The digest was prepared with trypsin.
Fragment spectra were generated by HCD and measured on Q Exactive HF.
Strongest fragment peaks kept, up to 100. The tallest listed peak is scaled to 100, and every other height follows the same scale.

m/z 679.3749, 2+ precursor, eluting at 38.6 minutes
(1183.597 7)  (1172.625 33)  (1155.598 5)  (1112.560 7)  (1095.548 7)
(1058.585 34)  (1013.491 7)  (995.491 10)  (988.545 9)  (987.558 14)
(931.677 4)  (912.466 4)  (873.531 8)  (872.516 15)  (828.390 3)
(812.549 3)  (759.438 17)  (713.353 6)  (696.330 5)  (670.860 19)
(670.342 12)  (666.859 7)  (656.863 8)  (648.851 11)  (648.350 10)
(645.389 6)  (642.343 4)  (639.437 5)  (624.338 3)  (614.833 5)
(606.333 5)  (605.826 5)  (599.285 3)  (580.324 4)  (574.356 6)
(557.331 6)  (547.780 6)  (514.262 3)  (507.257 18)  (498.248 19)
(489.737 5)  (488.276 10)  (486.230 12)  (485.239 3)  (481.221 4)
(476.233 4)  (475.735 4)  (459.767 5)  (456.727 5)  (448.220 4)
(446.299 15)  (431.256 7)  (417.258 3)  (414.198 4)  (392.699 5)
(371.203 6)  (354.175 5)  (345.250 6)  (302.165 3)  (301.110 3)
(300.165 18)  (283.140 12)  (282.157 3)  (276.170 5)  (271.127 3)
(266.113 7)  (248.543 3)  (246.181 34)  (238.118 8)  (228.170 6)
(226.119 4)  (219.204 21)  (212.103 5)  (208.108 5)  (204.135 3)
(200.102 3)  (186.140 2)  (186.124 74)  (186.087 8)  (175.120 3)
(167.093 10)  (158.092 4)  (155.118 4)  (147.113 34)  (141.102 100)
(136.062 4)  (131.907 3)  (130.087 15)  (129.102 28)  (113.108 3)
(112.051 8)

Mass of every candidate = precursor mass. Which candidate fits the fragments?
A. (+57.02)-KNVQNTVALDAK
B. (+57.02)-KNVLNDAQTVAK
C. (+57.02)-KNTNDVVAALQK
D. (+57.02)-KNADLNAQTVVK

Choice D ((+57.02)-KNADLNAQTVVK). b and y ion matches: 6 for A, 7 for B, 6 for C and 23 for D.

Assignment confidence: probable, 85%
Lower-ranked matches: K(+57.02)NADLNAQTVVK, outside chance, 5%
Identified fragments (first sequence):
129.102: y1-H2O
130.087: y1-NH3
147.113: y1
158.092: internal-NA-CO
186.087: internal-NA
186.124: b1
200.102: internal-AQ
228.170: y2-H2O
246.181: y2
282.157: b2-H2O
283.140: b2-NH3
300.165: b2
345.250: y3
354.175: b3-NH3
371.203: b3
392.699: b7²⁺
414.198: internal-NADL
446.299: y4
448.220: b8-NH3²⁺
456.727: b8²⁺
486.230: b4
498.248: b9-H2O²⁺
507.257: b9²⁺
547.780: b10-H2O²⁺
557.331: y5-NH3
574.356: y5
606.333: b11²⁺
645.389: y6
670.860: prec-NH3²⁺
696.330: b6-NH3
713.353: b6
759.438: y7
872.516: y8
912.466: b8
987.558: y9
995.491: b9-H2O
1013.491: b9
1058.585: y10
1095.548: b10-NH3
1112.560: b10
1155.598: y11-NH3
1172.625: y11